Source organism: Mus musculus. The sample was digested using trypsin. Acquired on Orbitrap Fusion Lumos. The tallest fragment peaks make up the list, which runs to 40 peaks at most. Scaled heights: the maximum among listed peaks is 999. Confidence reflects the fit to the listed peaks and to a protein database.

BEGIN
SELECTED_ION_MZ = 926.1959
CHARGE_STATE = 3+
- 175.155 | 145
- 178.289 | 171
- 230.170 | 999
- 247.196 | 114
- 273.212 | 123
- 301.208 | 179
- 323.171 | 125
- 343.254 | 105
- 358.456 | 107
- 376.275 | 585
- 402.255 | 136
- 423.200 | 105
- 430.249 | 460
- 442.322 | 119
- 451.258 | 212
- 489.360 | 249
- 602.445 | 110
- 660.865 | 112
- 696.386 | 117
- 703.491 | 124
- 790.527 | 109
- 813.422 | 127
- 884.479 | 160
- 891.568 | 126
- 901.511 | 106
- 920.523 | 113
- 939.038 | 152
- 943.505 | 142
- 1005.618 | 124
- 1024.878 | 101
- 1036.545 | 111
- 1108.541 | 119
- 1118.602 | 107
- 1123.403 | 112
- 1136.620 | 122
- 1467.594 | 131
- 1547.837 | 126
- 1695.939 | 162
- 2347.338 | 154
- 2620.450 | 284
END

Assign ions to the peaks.
230.170 tag ion; 376.275 y1; 430.249 b2; 489.360 y2; 451.258 b6^2; 301.208 b1; 884.479 b6-17; 2347.338 y20; 943.505 b16^2; 402.255 a2; 891.568 y6; 323.171 PPQ internal; 703.491 y4; 1005.618 y7; 273.212 a1; 696.386 b11^2; 920.523 precursor-17^3; 660.865 b10^2; 602.445 y3; 790.527 y5; 901.511 b6

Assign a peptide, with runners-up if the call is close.
1) [TMT6plex]-AEPAFRPPPQAPSPVNTSTLLK[TMT6plex] (very strong, 99%)

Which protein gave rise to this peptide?
DNA-directed RNA polymerase, mitochondrial (Polrmt, Q8BKF1), residues 326 to 347.